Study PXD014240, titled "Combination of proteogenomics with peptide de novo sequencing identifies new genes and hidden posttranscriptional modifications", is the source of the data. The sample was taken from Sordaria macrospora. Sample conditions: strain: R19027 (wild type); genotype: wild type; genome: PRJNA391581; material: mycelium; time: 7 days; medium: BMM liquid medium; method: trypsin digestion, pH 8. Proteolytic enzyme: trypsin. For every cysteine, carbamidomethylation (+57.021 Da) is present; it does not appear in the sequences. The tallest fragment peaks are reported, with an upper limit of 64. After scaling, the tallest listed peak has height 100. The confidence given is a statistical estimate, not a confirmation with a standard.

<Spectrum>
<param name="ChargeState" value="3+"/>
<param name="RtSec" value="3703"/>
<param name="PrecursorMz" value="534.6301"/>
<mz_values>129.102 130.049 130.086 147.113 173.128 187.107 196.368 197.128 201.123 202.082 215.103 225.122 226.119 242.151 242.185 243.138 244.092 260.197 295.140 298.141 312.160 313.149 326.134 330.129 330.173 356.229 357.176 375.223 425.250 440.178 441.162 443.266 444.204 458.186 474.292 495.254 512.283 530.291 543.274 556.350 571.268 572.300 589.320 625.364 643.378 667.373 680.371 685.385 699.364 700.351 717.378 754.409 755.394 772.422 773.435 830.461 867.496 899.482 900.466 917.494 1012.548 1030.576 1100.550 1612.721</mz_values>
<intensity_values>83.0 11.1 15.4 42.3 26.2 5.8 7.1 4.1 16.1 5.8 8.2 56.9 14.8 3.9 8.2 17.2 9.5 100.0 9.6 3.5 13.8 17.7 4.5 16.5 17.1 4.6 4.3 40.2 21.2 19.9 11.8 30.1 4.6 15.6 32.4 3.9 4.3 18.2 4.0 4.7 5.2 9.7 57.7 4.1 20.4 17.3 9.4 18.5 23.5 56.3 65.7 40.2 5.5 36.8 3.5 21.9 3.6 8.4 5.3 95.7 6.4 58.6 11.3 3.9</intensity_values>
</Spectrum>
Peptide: (ac)-SLSNKLSIQDVDLK
Certainty: 0.99
PTMs: acetylation on the N-terminus; Formula: C69H120N18O25; Monoisotopic mass: 1600.8672 Da; Error: +0.8 ppm; Bonds covered: 12 of 13; Neutral mass: 1600.868 Da; Residues the ladder does not order: S3-N4
Assigned peaks:
y1 +K: 147.113
y2 +L: 260.197
y3 +D: 375.223
y4 +V: 474.292
y5 +D: 589.320
y6 +Q: 717.378
y7 +I: 830.461
y8 +S: 917.494
y9 +L: 1030.576
y12++ +SNK: 680.371
b1 +(ac)-S: 130.049
b2 +L: 243.138
b4 +SN: 444.204
b5 +K: 572.300
b6 +L: 685.385
b7 +S: 772.422
y1-H2O: 129.102
y1-NH3: 130.086
y2-H2O: 242.185
y6-H2O: 699.364
y6-NH3: 700.351
y8-H2O: 899.482
y8-NH3: 900.466
b2-H2O: 225.122
b3-H2O: 312.160
b6-H2O: 667.373
b7-H2O: 754.409
b7-NH3: 755.394
b8-H2O: 867.496
internal LS-CO: 173.128
internal DV-CO: 187.107
internal LS: 201.123
internal SN: 202.082
internal DV: 215.103
internal IQ: 242.151
internal QD: 244.092
internal DVD: 330.129
internal NKL: 356.229
internal IQD: 357.176
internal QDVD: 458.186